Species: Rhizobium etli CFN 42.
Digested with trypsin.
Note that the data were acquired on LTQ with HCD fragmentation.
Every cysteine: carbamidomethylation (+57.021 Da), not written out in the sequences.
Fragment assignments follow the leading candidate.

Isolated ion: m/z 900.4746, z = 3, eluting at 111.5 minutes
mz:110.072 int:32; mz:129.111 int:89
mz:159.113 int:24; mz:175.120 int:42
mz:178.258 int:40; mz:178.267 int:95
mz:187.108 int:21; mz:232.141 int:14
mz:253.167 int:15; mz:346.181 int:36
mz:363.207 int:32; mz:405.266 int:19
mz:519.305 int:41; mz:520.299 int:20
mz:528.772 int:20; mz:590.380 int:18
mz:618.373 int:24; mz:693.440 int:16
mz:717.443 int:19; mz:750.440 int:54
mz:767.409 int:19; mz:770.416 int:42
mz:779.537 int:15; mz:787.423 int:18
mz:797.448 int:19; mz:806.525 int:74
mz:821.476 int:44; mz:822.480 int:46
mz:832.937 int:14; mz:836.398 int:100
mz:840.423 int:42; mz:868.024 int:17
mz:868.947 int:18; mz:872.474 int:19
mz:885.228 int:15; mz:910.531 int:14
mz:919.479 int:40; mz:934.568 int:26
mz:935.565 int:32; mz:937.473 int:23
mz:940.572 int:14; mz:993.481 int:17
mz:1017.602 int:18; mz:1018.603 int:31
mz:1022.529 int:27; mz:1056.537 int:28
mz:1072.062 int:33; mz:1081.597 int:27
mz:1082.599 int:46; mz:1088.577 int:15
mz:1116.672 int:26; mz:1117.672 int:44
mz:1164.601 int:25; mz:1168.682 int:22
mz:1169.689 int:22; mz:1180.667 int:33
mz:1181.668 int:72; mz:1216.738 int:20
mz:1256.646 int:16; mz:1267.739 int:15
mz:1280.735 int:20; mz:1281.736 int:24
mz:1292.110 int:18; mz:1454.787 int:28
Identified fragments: [(110.072, "immonium H"), (159.113, "a2"), (175.120, "y1"), (187.108, "b2"), (797.448, "y7"), (868.947, "y17++"), (910.531, "y8"), (937.473, "y18++"), (1022.529, "y20++"), (1072.062, "y21++")]
Peptide call: SVVN(deam)GVVGLHATGGSTNHTLHLVAMAR - fairly high, 85%; anything else - very low, 15%
Modified residues: deamidation on N4
Protein: Phosphogluconate dehydratase (edd, Q2KCB8)
Protein's organism: Rhizobium etli
Measured neutral mass: 2698.402 Da